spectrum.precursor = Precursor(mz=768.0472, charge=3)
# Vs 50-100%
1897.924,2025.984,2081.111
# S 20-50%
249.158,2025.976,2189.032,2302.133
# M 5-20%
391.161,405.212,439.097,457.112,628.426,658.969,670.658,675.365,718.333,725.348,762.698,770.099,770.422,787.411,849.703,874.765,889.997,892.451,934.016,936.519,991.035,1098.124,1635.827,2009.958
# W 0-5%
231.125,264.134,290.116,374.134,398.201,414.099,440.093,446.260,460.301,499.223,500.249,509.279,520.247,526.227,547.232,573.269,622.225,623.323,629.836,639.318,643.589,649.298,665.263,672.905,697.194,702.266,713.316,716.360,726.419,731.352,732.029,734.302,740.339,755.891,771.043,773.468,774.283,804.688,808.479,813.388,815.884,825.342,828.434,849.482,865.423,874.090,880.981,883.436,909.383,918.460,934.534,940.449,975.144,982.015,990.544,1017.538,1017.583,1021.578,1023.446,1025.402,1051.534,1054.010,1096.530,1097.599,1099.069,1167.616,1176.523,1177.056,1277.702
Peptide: IYQDFENDIYNALKEGLEK [90%]
Elemental formula: C104H156N24O35
Error: +1.4 ppm
Bonds covered: 7 of 18
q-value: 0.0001
Observed mass: 2301.120 Da
Order not shown by the fragments: E6-D8, I9-E15, G16-K19
Marked peaks:
249.158,a2
391.161,int(QDF)
405.212,b3
446.260,y4
520.247,b4
649.298,b5-H2O
883.436,y15-NH3^2
940.449,y16-H2O^2
1025.402,b8
1277.702,y11
1635.827,y14
1897.924,y16
2009.958,b17-NH3
2025.976,y17
2189.032,y18
2302.133,precursor

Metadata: The sample material stems from Flavobacterium johnsoniae. Proteolysis was carried out with trypsin. Mass spectrometer: timsTOF Pro.